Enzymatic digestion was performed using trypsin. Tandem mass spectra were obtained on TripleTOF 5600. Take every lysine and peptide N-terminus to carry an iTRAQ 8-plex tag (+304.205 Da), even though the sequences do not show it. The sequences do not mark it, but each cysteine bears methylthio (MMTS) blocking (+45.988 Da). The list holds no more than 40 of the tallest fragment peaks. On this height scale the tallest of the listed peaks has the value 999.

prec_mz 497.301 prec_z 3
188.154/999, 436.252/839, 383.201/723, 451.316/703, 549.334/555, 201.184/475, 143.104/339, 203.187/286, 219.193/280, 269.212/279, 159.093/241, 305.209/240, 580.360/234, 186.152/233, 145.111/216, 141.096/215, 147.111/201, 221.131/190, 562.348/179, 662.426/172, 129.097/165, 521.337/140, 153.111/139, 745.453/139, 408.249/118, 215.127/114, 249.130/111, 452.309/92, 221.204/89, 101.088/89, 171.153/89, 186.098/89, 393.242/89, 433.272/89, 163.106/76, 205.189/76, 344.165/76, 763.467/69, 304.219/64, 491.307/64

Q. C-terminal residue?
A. The residue is lysine (K).

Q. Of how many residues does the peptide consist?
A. Residue count: 7.

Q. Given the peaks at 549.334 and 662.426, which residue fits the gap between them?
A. Observed 113.092, residue mass 113.084, matched to leucine or isoleucine (L/I).

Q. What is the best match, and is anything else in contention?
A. MILTFEK (confident)

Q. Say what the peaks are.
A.
ion	m/z
cleaved tag	305.209
b1	436.252
y1	451.316
a2	521.337
b2	549.334
y2-H2O	562.348
y2	580.360
b3	662.426
b4-H2O	745.453
b4	763.467

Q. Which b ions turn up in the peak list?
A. b1, b2, b3 and b4.